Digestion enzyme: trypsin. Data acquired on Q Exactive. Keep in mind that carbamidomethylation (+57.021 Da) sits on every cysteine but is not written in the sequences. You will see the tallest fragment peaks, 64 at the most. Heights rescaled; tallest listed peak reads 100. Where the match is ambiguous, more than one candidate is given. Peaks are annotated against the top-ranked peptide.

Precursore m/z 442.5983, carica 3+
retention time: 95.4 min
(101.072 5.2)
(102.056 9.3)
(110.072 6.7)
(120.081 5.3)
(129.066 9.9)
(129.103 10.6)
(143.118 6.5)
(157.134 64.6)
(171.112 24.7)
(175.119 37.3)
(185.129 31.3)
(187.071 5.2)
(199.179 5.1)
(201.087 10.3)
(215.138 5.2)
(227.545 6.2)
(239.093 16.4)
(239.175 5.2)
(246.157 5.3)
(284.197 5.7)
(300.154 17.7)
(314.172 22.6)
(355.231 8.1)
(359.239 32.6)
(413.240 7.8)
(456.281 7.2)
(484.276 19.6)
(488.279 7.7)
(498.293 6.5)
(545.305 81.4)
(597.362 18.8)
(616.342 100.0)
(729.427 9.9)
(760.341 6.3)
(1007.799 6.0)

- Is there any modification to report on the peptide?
  No modifications to list.

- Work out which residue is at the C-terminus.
  Arginine [R].

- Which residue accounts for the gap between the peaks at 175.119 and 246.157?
  They sit 71.038 apart, and that matches alanine (A) (residue mass 71.037).

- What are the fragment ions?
  175.12 (y1 +R), 246.16 (y2 +A), 359.24 (y3 +L), 488.28 (y4 +E), 545.31 (y5 +G), 616.34 (y6 +A), 729.43 (y7 +I), 185.13 (b2 +AL), 284.20 (b3 +V), 355.23 (b4 +A), 484.28 (b5 +E), 597.36 (b6 +L), 413.24 (y8-NH3++), 157.13 (a2), 456.28 (a5), 101.07 (int(AG-CO)), 129.07 (int(AG)), 143.12 (int(VA-CO)), 171.11 (int(VA)), 187.07 (int(GE)), 201.09 (int(AE)), 300.15 (int(VAE)), 314.17 (int(AEL)), 102.06 (imm(E))

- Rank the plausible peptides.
  ALVAELIAGELAR, probability 99%

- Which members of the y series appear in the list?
  y1, y2, y3, y4, y5, y6 and y7.

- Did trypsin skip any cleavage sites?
  No missed sites.